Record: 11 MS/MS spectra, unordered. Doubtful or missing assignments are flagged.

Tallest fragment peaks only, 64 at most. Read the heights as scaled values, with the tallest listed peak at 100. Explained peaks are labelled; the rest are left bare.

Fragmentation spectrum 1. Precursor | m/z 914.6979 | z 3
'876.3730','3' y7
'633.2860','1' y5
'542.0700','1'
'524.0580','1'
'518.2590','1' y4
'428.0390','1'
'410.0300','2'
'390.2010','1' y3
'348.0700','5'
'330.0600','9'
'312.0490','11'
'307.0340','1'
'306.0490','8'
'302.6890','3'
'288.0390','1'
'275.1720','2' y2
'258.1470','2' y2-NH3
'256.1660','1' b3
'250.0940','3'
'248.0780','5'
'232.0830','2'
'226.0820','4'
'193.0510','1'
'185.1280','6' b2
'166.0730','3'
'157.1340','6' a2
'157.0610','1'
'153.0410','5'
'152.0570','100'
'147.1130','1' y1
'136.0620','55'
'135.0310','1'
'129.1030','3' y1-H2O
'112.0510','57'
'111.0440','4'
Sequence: ALASSSS[Phospho]PSSSSSSSSSSSQDQDQDQK
Match probability: 0.20
Alternative assignments: ALASSSSPSSSSSSSSSSS[Phospho]QDQDQDQK, probability 0.05; ALASSSSPSSSSSSSSSS[Phospho]SQDQDQDQK, probability 0.05; ALASSSSPSSSSSSSSS[Phospho]SSQDQDQDQK, probability 0.05
The site of the modification is ambiguous.

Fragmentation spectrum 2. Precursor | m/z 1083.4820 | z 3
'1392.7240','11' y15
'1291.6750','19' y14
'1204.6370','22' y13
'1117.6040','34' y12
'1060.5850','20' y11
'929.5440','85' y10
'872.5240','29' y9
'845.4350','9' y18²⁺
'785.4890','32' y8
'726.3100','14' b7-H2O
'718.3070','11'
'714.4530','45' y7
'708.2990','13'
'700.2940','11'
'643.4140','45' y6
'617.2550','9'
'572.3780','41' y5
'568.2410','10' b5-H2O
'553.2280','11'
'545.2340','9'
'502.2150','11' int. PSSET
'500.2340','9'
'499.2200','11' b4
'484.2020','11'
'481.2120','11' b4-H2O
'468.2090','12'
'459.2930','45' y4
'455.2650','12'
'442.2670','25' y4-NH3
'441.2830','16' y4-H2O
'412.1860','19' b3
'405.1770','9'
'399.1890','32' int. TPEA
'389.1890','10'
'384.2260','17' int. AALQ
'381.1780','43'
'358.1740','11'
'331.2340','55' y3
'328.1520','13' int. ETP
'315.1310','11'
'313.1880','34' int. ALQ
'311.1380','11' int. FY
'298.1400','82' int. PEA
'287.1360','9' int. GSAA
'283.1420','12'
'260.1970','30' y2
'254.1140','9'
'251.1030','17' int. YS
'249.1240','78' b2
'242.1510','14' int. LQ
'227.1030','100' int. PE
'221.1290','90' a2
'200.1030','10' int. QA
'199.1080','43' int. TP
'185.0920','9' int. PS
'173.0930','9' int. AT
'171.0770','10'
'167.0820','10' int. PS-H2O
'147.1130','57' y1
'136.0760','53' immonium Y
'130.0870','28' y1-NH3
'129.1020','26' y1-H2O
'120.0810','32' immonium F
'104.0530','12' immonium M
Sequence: TFYSSSAFS[Phospho]PSSETPEATSSGMGSAAALQALK
Match probability: 0.60
Alternative assignments: TFYSSSAFSPSSET[Phospho]PEATSSGMGSAAALQALK, probability 0.15; TFYSSS[Phospho]AFSPSSETPEATSSGMGSAAALQALK, probability 0.10; TFYSSSAFSPS[Phospho]SETPEATSSGMGSAAALQALK, probability 0.05
The site of the modification is ambiguous.
Taxon: Neurospora crassa

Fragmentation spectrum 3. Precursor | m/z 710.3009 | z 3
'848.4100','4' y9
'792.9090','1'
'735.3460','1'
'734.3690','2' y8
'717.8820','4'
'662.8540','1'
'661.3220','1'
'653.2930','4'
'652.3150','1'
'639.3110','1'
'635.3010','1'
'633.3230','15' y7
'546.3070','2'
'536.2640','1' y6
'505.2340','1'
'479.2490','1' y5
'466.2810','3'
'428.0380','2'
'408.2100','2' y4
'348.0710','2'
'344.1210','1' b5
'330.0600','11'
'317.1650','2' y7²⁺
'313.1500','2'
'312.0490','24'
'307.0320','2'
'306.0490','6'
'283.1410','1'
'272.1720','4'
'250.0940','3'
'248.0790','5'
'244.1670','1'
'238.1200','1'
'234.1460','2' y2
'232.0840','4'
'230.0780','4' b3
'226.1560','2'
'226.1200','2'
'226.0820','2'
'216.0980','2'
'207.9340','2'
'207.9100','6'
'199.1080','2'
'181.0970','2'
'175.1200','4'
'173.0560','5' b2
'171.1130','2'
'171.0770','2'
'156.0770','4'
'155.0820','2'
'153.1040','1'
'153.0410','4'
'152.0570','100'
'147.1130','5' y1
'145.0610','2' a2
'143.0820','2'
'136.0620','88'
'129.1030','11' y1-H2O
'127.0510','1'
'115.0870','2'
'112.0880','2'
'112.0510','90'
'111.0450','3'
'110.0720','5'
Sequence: DGGGGGGSGAAT[Phospho]PTSANTPGASSSK
Match probability: 0.50
Alternative assignments: DGGGGGGSGAATPTS[Phospho]ANTPGASSSK, probability 0.20; DGGGGGGS[Phospho]GAATPTSANTPGASSSK, probability 0.10; DGGGGGGSGAATPT[Phospho]SANTPGASSSK, probability 0.05
The site of the modification is ambiguous.
Taxon: Neurospora crassa

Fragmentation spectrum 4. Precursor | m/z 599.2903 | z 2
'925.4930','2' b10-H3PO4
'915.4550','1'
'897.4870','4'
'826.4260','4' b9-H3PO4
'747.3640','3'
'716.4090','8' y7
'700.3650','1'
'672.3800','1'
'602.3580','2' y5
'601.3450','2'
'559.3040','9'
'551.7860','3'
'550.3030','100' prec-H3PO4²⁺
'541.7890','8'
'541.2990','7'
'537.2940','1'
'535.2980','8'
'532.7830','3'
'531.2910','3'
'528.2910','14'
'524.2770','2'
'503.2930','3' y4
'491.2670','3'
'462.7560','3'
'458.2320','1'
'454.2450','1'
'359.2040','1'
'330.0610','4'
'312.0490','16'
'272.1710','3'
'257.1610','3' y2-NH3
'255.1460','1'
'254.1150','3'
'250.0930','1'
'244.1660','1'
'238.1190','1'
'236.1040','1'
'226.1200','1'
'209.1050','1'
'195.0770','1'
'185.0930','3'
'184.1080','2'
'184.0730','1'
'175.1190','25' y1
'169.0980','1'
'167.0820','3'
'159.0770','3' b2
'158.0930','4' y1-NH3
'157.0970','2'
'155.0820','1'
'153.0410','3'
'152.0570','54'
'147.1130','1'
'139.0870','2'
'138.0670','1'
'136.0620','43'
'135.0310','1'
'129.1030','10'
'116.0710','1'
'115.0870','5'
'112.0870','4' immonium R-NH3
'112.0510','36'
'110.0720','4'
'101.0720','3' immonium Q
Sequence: TGS[Phospho]RGGVTQVR
Match probability: 0.80
Alternative assignments: T[Phospho]GSRGGVTQVR, probability 0.20
The site of the modification is ambiguous.
Taxon: Neurospora crassa

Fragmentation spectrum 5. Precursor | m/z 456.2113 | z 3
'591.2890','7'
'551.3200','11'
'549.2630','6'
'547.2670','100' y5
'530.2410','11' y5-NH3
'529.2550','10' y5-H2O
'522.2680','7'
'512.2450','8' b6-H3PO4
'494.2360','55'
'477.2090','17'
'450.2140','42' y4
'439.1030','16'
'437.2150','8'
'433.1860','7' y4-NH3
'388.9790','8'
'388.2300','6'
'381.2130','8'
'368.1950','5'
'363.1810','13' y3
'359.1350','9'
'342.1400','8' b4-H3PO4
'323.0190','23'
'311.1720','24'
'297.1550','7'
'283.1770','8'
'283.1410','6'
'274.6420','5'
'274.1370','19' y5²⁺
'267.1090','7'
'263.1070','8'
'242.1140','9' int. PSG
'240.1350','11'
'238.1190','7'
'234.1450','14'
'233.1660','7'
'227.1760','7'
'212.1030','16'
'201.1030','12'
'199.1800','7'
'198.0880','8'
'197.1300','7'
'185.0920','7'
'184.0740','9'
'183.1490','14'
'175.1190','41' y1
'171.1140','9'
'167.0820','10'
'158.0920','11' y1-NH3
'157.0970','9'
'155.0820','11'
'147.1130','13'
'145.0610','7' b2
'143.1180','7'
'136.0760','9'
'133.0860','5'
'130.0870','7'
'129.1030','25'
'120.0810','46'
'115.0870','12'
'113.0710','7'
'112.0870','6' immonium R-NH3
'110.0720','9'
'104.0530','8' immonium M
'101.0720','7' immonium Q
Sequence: GSS[Phospho]QLGPLPSGMR
Match probability: 0.85
Alternative assignments: GS[Phospho]SQLGPLPSGMR, probability 0.10
The site of the modification is ambiguous.
Mass error: +0.6 ppm
Taxon: Neurospora crassa
Order not shown by the fragments: G1-S2, S3-L8, G11-M12

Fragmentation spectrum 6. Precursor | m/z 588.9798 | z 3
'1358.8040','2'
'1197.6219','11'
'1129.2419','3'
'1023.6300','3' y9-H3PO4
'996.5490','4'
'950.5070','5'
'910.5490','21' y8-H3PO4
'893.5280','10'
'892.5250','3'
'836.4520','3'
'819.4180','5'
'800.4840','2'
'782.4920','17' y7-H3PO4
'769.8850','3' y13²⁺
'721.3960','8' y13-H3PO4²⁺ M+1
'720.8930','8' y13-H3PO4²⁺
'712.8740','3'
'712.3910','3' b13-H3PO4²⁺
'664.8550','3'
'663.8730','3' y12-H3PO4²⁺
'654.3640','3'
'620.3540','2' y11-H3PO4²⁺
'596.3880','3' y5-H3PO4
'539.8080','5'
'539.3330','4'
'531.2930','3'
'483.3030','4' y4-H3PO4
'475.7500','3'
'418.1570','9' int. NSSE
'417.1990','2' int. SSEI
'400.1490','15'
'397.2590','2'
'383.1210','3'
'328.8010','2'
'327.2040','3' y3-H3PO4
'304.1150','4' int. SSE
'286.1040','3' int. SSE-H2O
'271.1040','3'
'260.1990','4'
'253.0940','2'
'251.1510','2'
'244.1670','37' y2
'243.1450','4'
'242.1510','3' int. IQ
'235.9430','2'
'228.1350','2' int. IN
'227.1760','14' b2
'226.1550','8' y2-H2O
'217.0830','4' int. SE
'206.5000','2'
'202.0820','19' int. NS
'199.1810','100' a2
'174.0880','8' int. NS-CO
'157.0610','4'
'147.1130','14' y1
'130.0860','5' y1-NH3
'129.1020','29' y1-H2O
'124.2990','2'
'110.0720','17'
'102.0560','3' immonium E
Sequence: LINSSEIQSVLRT[Phospho]PK
Match probability: 0.99
Mass error: -0.4 ppm
Taxon: Neurospora crassa
Order not shown by the fragments: N3-T13

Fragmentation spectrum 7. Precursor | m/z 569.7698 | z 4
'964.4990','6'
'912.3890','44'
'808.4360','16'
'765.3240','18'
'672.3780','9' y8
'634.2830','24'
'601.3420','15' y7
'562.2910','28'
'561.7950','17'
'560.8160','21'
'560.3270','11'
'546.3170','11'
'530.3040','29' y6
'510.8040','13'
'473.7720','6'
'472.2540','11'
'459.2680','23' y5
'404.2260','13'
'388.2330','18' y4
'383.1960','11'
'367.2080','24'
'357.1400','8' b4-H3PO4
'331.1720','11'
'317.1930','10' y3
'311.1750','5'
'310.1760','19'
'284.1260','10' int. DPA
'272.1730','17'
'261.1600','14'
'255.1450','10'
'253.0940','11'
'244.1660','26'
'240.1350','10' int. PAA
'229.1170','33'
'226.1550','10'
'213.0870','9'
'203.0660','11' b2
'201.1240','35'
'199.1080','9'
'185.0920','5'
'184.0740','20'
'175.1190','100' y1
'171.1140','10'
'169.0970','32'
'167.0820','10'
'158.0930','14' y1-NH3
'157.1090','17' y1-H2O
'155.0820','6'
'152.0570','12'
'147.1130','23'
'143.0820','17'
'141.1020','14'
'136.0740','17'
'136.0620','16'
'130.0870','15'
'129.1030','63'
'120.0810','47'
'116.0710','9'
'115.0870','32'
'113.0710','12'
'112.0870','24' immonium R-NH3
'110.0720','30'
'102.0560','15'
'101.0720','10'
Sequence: DSAT[Phospho]PDSTKPAVDPAAAAAAAAAR
Match probability: 0.75
Alternative assignments: DSATPDS[Phospho]TKPAVDPAAAAAAAAAR, probability 0.05
The site of the modification is ambiguous.

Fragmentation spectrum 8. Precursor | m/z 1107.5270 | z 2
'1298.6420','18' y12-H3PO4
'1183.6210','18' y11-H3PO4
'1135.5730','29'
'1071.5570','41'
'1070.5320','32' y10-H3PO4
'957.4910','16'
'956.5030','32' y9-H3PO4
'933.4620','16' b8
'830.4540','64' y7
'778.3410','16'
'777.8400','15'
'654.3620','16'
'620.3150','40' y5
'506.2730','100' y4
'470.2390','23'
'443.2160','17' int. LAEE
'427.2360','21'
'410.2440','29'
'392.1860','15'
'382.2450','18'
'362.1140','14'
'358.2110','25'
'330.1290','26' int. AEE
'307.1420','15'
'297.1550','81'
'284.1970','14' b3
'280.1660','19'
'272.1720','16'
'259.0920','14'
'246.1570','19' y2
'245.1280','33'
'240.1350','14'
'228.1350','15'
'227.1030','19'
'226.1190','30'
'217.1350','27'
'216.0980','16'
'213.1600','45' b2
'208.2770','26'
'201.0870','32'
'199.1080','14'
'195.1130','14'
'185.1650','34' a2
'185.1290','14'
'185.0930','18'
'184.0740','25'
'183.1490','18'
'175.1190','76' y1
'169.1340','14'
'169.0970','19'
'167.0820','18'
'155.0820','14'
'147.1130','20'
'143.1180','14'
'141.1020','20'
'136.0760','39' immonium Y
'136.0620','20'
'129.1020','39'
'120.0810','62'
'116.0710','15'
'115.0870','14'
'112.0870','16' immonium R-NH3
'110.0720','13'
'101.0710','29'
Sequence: VLAEEYLDINGS[Phospho]PINPYAR
Match probability: 0.99
Mass error: -0.5 ppm
Taxon: Neurospora crassa
Order not shown by the fragments: V1-L2, E4-D8, I9-S12, P13-I14, P16-Y17

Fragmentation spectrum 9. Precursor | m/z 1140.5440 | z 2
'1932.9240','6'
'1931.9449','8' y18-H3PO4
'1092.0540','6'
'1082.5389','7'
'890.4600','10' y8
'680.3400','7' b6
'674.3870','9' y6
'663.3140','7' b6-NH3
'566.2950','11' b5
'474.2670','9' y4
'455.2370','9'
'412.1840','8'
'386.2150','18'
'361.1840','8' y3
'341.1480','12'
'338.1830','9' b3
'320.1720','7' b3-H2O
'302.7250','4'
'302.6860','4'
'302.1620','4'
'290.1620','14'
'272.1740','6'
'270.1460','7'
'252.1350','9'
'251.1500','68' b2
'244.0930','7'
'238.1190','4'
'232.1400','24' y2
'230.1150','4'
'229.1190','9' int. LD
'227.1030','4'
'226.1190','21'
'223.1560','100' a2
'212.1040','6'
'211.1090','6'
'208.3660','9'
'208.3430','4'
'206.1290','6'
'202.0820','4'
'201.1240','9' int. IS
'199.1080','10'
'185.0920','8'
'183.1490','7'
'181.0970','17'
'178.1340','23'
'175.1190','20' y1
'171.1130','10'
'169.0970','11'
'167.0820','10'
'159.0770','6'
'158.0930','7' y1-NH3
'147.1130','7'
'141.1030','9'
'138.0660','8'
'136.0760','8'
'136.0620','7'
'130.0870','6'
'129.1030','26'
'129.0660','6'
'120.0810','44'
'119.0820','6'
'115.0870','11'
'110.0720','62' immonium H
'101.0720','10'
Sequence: HISLDNLETS[Phospho]SISESILEGR
Match probability: 0.35
Alternative assignments: HISLDNLETSS[Phospho]ISESILEGR, probability 0.35; HISLDNLET[Phospho]SSISESILEGR, probability 0.30
The site of the modification is ambiguous.
Taxon: Neurospora crassa

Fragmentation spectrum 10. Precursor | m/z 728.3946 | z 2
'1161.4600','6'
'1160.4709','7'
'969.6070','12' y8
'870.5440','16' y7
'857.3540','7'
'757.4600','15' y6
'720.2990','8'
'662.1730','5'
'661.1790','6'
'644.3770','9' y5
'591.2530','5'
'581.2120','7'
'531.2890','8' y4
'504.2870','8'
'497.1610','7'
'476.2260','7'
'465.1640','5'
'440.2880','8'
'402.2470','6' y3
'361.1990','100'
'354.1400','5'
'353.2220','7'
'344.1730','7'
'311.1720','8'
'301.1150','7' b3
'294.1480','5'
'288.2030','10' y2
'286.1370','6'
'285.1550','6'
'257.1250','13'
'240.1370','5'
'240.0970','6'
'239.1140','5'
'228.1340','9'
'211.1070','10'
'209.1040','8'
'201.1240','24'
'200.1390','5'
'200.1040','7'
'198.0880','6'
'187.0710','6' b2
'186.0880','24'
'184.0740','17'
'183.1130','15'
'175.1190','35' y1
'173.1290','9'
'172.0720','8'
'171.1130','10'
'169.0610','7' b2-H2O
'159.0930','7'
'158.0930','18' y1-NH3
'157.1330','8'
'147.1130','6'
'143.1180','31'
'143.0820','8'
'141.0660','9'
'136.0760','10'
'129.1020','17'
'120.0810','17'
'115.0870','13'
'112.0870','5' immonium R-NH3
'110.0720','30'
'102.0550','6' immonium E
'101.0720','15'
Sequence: ADNGEVILLENLR
Match probability: 0.99
Mass error: +1.2 ppm
Taxon: Neurospora crassa
Order not shown by the fragments: A1-D2, G4-E5

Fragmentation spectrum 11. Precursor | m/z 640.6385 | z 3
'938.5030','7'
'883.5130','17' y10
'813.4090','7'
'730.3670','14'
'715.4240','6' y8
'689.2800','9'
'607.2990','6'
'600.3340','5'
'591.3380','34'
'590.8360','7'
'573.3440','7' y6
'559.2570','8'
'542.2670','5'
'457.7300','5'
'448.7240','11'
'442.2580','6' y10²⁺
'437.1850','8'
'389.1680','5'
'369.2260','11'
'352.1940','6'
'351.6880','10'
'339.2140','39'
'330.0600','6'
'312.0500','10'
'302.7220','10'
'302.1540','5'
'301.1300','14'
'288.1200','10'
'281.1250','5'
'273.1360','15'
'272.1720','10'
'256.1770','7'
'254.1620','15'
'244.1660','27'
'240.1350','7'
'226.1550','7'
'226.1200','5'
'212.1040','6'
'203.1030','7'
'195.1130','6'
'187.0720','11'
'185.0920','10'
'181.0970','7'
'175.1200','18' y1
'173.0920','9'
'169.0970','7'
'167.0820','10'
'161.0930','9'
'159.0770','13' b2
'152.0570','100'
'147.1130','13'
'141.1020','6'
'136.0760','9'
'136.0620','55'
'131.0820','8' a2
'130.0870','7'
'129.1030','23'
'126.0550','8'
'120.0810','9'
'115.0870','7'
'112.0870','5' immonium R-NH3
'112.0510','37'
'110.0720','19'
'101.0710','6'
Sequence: SASSS[Phospho]PNPSAAPAAAAAAGKR
Match probability: 0.50
Alternative assignments: SASS[Phospho]SPNPSAAPAAAAAAGKR, probability 0.15; SASSSPNPS[Phospho]AAPAAAAAAGKR, probability 0.15; SAS[Phospho]SSPNPSAAPAAAAAAGKR, probability 0.10
The site of the modification is ambiguous.
Taxon: Neurospora crassa

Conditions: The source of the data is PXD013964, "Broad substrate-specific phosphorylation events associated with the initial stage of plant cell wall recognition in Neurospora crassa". Species of origin: Neurospora crassa. For digestion, trypsin was used. Recorded on Q Exactive.